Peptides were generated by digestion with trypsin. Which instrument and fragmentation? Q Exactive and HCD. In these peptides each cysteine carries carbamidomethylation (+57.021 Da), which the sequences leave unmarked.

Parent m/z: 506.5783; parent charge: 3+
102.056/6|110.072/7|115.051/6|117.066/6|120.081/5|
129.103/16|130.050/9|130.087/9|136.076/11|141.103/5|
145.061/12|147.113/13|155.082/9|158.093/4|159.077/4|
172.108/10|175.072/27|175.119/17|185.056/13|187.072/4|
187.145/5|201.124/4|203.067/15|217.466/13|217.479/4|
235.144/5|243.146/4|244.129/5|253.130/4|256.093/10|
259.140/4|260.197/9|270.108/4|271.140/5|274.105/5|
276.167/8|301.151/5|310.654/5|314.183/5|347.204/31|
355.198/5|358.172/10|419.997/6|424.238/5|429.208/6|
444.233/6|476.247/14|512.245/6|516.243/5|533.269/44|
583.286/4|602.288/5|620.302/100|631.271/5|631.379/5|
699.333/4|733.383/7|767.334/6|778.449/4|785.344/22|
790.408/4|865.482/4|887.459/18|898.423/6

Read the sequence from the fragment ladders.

Precursor at m/z 506.5783 and 3+, hence neutral mass 1516.713 Da.

With water plus a proton (19.018) as the starting point, the y ladder from the C-terminus reads:
y1 175.119: +156.101 = R
y2 276.167: +101.048 = T
y3 347.204: +71.037 = A
y4 476.247: +129.043 = E
y5 533.269: +57.022 = G
y6 620.302: +87.033 = S
y7 733.383: +113.081 = L/I
y8 790.408: +57.025 = G
y9 887.459: +97.051 = P
From the last y ion to the intact peptide (MH+): 630.26 = unidentified residues

b fragments, read from the N-terminus, starting with one proton (1.007):
b2 203.067: +202.060 = a mass that would fit A + M, or D + S
b3 274.105: +71.038 = A
b? 516.243: +242.138 = a mass that would fit E + L/I, or K + N
b? 631.271: +115.028 = D
b? 785.344: +154.073 = a mass that would fit G + P
b? 898.423: +113.079 = L/I

Combined: (202.060 Da)A(242.138 Da)DPGLSGEATR. These steps give only the mass of each gap. Each L may be isoleucine.

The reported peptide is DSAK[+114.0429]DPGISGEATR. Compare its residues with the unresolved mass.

202.060 = DS (calculated 202.059)
242.138 = K[+114.0429] (calculated 242.138)
The whole peptide comes to 1516.712 Da, against 1516.713 measured.

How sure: confident
Peak annotations:
175.119 → y1
276.167 → y2
347.204 → y3
476.247 → y4
533.269 → y5
620.302 → y6
310.654 → y6++
733.383 → y7
790.408 → y8
887.459 → y9
444.233 → y9++
203.067 → b2
274.105 → b3
516.243 → b4
631.271 → b5
785.344 → b7
898.423 → b8
158.093 → y1-NH3
259.140 → y2-NH3
602.288 → y6-H2O
185.056 → b2-H2O
256.093 → b3-H2O
767.334 → b7-H2O
175.072 → a2
117.066 → SG-CO internal
145.061 → SG internal
155.082 → PG internal
159.077 → SA internal
187.072 → GE internal
201.124 → IS internal
270.108 → DPG internal
314.183 → AK[+114.0429] internal
355.198 → PGIS internal
358.172 → K[+114.0429]D internal
429.208 → AK[+114.0429]D internal
512.245 → K[+114.0429]DPG internal
102.056 → imm E